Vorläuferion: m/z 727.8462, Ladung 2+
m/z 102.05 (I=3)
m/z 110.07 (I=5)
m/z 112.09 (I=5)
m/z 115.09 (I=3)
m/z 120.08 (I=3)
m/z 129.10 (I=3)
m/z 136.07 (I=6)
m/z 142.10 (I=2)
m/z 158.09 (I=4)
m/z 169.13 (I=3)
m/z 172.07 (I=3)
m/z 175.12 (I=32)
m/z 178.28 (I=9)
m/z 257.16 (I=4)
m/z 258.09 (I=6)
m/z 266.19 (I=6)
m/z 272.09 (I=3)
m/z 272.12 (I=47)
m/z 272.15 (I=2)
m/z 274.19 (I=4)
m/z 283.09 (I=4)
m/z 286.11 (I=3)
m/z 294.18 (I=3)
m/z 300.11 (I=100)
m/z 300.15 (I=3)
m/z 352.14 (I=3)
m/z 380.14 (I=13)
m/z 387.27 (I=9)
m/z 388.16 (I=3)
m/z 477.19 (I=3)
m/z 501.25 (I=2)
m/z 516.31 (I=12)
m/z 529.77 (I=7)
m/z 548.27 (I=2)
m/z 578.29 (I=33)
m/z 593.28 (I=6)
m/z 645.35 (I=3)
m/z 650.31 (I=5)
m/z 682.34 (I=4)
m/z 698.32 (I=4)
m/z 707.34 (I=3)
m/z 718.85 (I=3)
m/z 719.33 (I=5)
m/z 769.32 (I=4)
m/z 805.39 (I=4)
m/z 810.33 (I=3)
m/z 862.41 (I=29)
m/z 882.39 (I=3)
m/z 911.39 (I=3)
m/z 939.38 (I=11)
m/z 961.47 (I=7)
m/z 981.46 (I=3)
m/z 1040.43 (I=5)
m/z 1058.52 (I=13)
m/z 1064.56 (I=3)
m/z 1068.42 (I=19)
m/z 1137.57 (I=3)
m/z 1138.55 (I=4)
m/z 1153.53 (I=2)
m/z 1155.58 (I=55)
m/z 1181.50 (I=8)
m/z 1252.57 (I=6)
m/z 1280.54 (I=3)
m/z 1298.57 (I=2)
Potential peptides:
- C[+39.9949]RPPVGC[+57.0215]EELVR (75%)
Observed mass: 1453.678 Da
Peaks accounted for: 175.12 is y1 | 274.19 is y2 | 387.27 is y3 | 516.31 is y4 | 805.39 is y6 | 862.41 is y7 | 961.47 is y8 | 1058.52 is y9 | 529.77 is y9++ | 1155.58 is y10 | 578.29 is y10++ | 300.11 is b2 | 593.28 is b5 | 650.31 is b6 | 810.33 is b7 | 939.38 is b8 | 1068.42 is b9 | 1181.50 is b10 | 158.09 is y1-NH3 | 257.16 is y2-NH3 | 1137.57 is y10-H2O | 1138.55 is y10-NH3 | 283.09 is b2-NH3 | 380.14 is b3-NH3 | 477.19 is b4-NH3 | 272.12 is a2 | 911.39 is a8 | 1040.43 is a9 | 719.33 is prec-NH3++ | 294.18 is internal PPV | 102.05 is imm. E | 112.09 is imm. R-NH3

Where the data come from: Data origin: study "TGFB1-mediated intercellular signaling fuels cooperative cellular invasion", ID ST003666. Sample: Homo sapiens. Sample details: material: conditioned medium; strain: leader subpopulation. Protease: trypsin. The instrument in this experiment was Thermo Orbitrap Fusion Lumos Tribrid; ions were fragmented by HCD.